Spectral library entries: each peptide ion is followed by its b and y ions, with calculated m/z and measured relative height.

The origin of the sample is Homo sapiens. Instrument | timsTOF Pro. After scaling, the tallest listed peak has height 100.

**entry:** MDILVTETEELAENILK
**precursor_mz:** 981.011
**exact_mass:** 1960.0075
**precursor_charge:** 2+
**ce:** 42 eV
m/z        abundance  Annotation
================================
247.075    37         b2
260.197    41         y2
360.159    100        b3
473.243    66         b4
487.324    57         y4
572.311    55         b5
616.366    15         y5
673.359    21         b6
687.404    47         y6
800.488    43         y7
802.401    40         b7
903.449    38         b8
929.530    37         y8
1058.573   37         y9
1159.620   33         y10
1161.534   30         b10
1274.618   15         b11
1288.663   26         y11
1389.711   30         y12
1601.863   16         y14

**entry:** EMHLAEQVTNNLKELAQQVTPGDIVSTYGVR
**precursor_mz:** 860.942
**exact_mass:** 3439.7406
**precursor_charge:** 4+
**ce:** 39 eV
m/z        abundance  Annotation
================================
274.187    29         y2
398.149    49         b3
511.233    51         b4
582.306    100        y11(2+)
595.320    31         y5
632.830    69         y12(2+)
682.352    74         y6
682.364    25         y13(2+)
690.832    28         b12(2+)
711.313    32         b6
781.420    55         y7
839.372    83         b7
875.943    85         b15(2+)
894.504    69         y8
911.462    75         b16(2+)
938.440    56         b8
975.491    67         b17(2+)
1009.531   45         y9
1039.488   48         b9
1039.520   60         b18(2+)
1066.553   32         y10
1089.055   35         b19(2+)
1139.578   57         b20(2+)
1163.605   49         y11
1264.653   40         y12
1267.574   10         b11
1274.129   79         b23(2+)
1380.658   7          b12

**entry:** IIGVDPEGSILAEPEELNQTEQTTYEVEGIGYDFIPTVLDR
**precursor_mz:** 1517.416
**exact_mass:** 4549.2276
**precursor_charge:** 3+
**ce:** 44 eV
m/z        abundance  Annotation
================================
403.230    66         y3
700.399    89         y6
813.483    11         y7
847.443    100        y15(2+)
960.551    24         y8
1075.578   60         y9
1094.609   29         b11
1165.646   60         b12
1294.689   74         b13
1295.663   96         y11
1408.747   23         y12
1515.733   92         y26(2+)

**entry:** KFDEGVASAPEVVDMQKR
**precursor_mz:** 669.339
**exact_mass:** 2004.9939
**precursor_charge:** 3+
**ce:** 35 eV
m/z        abundance  Annotation
================================
303.214    100        y2
391.198    76         b3
438.242    93         y7(2+)
551.290    75         y9(2+)
562.313    46         y4
577.262    23         b5
615.804    70         b12(2+)
677.340    66         y5
747.367    82         b7
776.408    56         y6
875.477    35         y7
905.436    57         b9
1004.519   41         y8
1101.572   88         y9
1131.532   42         b11

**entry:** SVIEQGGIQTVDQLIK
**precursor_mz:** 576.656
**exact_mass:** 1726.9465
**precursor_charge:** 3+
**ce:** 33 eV
m/z        abundance  Annotation
================================
501.340    66         y4
616.366    82         y5
671.336    51         b7
715.435    100        y6
816.483    71         y7
944.541    43         y8
1171.668   53         y11

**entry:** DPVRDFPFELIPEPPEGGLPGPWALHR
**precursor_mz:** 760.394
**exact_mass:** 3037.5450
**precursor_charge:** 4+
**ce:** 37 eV
m/z        abundance  Annotation
================================
312.178    9          y2
414.206    32         b7(2+)
467.256    39         y8(2+)
552.261    47         b9(2+)
583.283    16         b5
608.803    33         b10(2+)
682.378    15         y5
693.867    45         y13(2+)
730.352    23         b6
742.394    100        y14(2+)
806.915    37         y15(2+)
836.453    25         y7
855.442    30         y16(2+)
933.505    47         y8
974.473    27         b8
1103.516   18         b9
1160.632   15         y11
1216.600   17         b10
1386.728   28         y13
1483.781   4          y14

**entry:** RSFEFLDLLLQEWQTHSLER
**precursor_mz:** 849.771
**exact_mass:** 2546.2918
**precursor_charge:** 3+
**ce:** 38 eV
m/z        abundance  Annotation
================================
304.162    97         y2
371.696    88         y6(2+)
417.246    55         y3
448.219    82         b7(2+)
504.278    74         y4
528.765    70         y8(2+)
561.303    83         b9(2+)
593.286    59         y9(2+)
617.845    72         b10(2+)
641.337    18         y5
667.320    39         b5
713.857    37         y11(2+)
742.384    100        y6
780.404    43         b6
826.941    85         y13(2+)
870.443    87         y7
895.431    52         b7
940.997    40         y15(2+)
1008.515   7          b8
1022.518   62         b16(2+)
1056.522   58         y8
1066.034   39         b17(2+)
1121.599   57         b9
1122.576   23         b18(2+)
1185.565   57         y9
1187.097   74         b19(2+)
1234.683   16         b10
1313.623   31         y10
1362.742   15         b11
1491.784   33         b12

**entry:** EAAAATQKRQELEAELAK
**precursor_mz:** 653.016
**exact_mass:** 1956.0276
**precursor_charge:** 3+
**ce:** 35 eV
m/z        abundance  Annotation
================================
331.234    42         y3
531.314    56         y5
592.805    39         b11(2+)
649.347    52         b12(2+)
657.872    67         y11(2+)
713.868    77         b13(2+)
721.902    62         y12(2+)
749.386    5          b14(2+)
772.426    100        y13(2+)
773.440    22         y7
813.908    47         b15(2+)
843.463    43         y15(2+)
878.981    86         y16(2+)
902.483    52         y8
905.968    49         b17(2+)
914.500    51         y17(2+)

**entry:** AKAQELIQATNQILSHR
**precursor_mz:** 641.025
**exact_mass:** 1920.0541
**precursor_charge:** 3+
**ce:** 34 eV
m/z        abundance  Annotation
================================
399.210    58         y3
399.235    22         b4
434.243    62         y7(2+)
484.767    38         y8(2+)
512.294    100        y4
527.798    82         b10(2+)
528.278    31         b5
584.315    58         y10(2+)
625.378    59         y5
641.362    46         b6
753.437    39         y6
754.446    32         b7
761.920    56         y13(2+)
867.480    64         y7
882.504    5          b8
953.541    34         b9
968.527    53         y8
1039.564   55         y9
1054.589   29         b10
1167.623   42         y10
1168.632   42         b11
1296.691   13         b12

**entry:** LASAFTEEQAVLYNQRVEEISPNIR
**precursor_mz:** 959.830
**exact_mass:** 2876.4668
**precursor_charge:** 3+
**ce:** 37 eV
m/z        abundance  Annotation
================================
490.266    51         b5
499.299    49         y4
591.314    44         b6
699.415    41         y6
720.356    34         b7
828.457    41         y7
849.399    39         b8
865.963    82         y14(2+)
911.460    67         b16(2+)
915.497    40         y15(2+)
1015.045   39         y17(2+)
1025.516   41         b18(2+)
1048.495   26         b10
1079.566   100        y18(2+)
1144.088   40         y19(2+)
1147.563   17         b11
1194.611   73         y20(2+)
1268.146   59         y21(2+)

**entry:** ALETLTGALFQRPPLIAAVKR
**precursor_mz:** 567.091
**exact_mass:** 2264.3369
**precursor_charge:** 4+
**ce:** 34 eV
m/z        abundance  Annotation
================================
415.219    40         b4
544.357    65         y5
560.869    5          y10(2+)
624.899    77         y11(2+)
657.441    51         y6
698.433    88         y12(2+)
754.975    68         y13(2+)
770.525    35         y7
790.493    51         y14(2+)
819.004    78         y15(2+)
861.501    66         b16(2+)
869.528    100        y16(2+)
964.630    30         y9
1046.120   26         b20(2+)
1398.774   5          b13

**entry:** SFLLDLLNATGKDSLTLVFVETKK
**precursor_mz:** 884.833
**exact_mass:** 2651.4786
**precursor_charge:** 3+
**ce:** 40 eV
m/z        abundance  Annotation
================================
235.108    7          b2
275.208    79         y2
348.192    73         b3
376.255    56         y3
461.276    59         b4
505.298    37         y4
532.821    69         y9(2+)
576.303    69         b5
589.363    81         y10(2+)
604.366    67         y5
689.387    36         b6
690.393    44         y12(2+)
751.435    44         y6
782.951    61         y14(2+)
802.471    25         b7
833.475    73         y15(2+)
850.503    56         y7
901.999    39         b17(2+)
926.015    100        y17(2+)
963.587    10         y8
982.557    62         y18(2+)
1039.099   18         y19(2+)
1064.635   79         y9
1096.612   41         y20(2+)
1153.154   59         y21(2+)
1209.696   45         y22(2+)

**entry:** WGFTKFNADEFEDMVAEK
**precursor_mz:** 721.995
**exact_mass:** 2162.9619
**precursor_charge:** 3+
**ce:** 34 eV
m/z        abundance  Annotation
================================
347.193    59         y3
446.261    81         y4
476.737    62         b8(2+)
577.301    49         y5
692.328    54         y6
794.341    81         b13(2+)
821.371    72         y7
836.880    100        y14(2+)
881.430    75         b7
887.404    81         y15(2+)
960.938    98         y16(2+)
968.439    78         y8
989.449    83         y17(2+)
1097.482   53         y9
1196.537   48         b10
1212.509   19         y10

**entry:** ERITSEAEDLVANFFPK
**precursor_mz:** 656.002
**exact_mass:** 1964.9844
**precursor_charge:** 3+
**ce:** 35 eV
m/z        abundance  Annotation
================================
244.166    59         y2
286.151    100        b2
391.234    46         y3
500.283    45         b4
516.236    86         b9(2+)
538.302    53         y4
587.315    18         b5
652.345    56         y5
716.357    39         b6
723.382    53         y6
787.394    34         b7
788.386    69         b14(2+)
822.451    36         y7
916.437    15         b8
935.535    45         y8
1031.464   51         b9
1050.562   23         y9
1144.548   41         b10
1179.604   35         y10